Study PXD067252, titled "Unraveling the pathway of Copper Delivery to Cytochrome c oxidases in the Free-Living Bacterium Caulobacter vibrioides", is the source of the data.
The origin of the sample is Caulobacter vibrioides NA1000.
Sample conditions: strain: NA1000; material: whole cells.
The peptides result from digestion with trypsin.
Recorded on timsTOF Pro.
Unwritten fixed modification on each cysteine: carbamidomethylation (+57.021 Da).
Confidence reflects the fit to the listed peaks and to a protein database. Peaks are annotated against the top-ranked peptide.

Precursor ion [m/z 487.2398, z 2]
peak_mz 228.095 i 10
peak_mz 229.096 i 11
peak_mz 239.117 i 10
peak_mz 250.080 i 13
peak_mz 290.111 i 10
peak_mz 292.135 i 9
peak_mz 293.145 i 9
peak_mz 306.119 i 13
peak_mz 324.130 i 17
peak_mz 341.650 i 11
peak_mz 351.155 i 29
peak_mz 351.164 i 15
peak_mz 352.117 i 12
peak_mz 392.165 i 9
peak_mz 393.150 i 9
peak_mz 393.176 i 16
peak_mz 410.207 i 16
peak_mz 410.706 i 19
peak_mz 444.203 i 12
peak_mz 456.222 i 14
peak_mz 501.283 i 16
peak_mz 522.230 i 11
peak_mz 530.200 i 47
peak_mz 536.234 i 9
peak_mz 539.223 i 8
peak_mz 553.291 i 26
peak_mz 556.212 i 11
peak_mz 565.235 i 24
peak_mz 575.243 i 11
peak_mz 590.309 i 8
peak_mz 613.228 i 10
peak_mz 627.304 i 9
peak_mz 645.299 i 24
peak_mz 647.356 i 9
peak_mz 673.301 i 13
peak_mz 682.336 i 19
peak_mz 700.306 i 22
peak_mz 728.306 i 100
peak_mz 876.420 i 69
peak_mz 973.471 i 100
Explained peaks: 553.291 -> y5, 682.336 -> y6 +E, 410.207 -> y7²⁺ +H, 876.420 -> y8 +G, 292.135 -> b3 +PGH, 565.235 -> b6 +EGS, 728.306 -> b7 +Y, 700.306 -> a7, 973.471 -> p, 306.119 -> internal-GHE-H2O, 324.130 -> internal-GHE
Suggested sequence: PGHEGSYVK 0.99
Theoretical neutral mass: 972.4665 Da
Precursor error: -1.5 ppm
Matched intensity: 51%
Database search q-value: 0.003
Termini: one end was not made by the enzyme